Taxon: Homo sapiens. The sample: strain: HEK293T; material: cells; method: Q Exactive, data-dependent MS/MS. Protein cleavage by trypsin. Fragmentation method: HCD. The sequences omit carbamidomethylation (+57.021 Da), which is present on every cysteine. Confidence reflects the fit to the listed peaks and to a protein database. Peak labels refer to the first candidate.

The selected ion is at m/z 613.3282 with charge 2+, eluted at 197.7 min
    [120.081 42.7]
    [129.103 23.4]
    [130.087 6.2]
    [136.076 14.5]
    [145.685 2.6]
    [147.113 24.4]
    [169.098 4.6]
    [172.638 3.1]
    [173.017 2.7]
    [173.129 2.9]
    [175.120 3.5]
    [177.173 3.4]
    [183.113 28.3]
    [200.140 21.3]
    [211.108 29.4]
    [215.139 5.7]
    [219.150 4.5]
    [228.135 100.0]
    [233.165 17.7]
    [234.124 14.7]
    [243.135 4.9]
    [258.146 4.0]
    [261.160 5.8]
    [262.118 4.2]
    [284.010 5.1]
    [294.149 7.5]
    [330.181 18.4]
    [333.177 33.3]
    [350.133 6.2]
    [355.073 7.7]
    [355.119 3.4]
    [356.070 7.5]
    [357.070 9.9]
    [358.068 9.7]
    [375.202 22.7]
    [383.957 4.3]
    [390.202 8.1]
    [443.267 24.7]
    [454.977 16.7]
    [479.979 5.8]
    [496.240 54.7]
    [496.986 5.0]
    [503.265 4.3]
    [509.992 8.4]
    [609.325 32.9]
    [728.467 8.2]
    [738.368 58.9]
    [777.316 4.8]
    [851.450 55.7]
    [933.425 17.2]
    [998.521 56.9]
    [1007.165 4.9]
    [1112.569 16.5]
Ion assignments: y1 at 147.11, y3 at 333.18, y4 at 496.24, y5 at 609.33, y6 at 738.37, y7 at 851.45, y8 at 998.52, y9 at 1112.57, b2 at 228.14, b3 at 375.20, y1-H2O at 129.10, y1-NH3 at 130.09, y2-H2O at 258.15, b2-NH3 at 211.11, a2 at 200.14, LE-CO internal at 215.14, FL-CO internal at 233.17, NF-CO internal at 234.12, LE internal at 243.14, FL internal at 261.16, NF internal at 262.12, YGE internal at 350.13, FLE internal at 390.20, imm. F at 120.08, imm. Y at 136.08
Possible peptides:
1) LNFLEIYGEK - 0.99
Modifications: none; Formula: C58H88N12O17; Calculated mass: 1224.6390 Da; Explained intensity: 74%; Protein: Vacuolar protein sorting-associated protein 54 (VPS54, Q9P1Q0); Position in protein: 395-404; Order not shown by the fragments: G8-E9